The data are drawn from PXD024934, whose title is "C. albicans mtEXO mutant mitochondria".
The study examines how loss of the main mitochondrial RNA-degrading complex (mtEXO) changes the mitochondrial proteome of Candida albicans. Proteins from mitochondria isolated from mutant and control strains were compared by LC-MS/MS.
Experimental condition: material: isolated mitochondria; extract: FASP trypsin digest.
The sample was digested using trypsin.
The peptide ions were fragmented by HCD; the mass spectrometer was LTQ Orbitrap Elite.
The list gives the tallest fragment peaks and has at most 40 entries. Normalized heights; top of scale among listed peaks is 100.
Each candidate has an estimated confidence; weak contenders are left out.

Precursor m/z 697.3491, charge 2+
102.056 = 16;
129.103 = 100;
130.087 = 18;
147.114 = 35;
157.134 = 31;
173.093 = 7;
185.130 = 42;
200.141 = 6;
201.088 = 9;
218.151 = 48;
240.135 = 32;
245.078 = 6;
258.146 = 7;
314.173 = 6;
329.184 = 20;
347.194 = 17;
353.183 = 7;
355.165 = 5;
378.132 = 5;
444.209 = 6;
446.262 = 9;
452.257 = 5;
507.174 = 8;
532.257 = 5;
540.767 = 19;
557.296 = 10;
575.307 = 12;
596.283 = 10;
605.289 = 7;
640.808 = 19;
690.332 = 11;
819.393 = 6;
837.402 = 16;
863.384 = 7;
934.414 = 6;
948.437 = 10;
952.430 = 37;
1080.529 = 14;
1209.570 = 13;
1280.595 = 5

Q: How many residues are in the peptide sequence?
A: 12 amino acid residues.

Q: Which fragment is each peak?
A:
147.114	y1 +K
218.151	y2 +A
347.194	y3 +E
446.262	y4 +V
575.307	y5 +E
690.332	y6 +D
837.402	y7 +F
952.430	y8 +D
1080.529	y9 +K
540.767	y9²⁺
1209.570	y10 +E
605.289	y10²⁺
640.808	y11²⁺ +A
185.130	b2 +IA
314.173	b3 +E
557.296	b5 +KD
819.393	b7 +FD
948.437	b8 +E
129.103	y1-H2O
130.087	y1-NH3
200.141	y2-H2O
329.184	y3-H2O
934.414	y8-H2O
532.257	y9-NH3²⁺
596.283	y10-H2O²⁺
157.134	a2
173.093	internal-AE-CO
201.088	internal-AE
240.135	internal-EK-H2O
245.078	internal-DE
258.146	internal-EK
378.132	internal-DFD
444.209	internal-AEKD
507.174	internal-DFDE
102.056	Imm-E

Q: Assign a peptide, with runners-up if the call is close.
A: IAEKDFDEVEAK, probability 99%

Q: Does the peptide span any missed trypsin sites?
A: 1 (after K4).